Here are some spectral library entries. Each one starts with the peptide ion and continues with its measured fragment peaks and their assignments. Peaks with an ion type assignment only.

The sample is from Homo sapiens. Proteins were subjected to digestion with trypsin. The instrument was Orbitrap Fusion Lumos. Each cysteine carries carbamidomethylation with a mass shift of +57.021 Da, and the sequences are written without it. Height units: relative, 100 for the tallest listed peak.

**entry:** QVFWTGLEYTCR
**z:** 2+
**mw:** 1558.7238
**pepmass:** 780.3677
[136.075,37] imm. Y;
[159.091,46] imm. W;
[175.118,29] y1;
[200.138,75] a2;
[228.133,29] b2;
[375.204,21] b3;
[599.258,27] y4;
[728.309,19] y5;
[898.410,76] y7;
[999.454,98] y8;
[1185.533,65] y9;
[1332.604,100] y10
Confidence: almost certain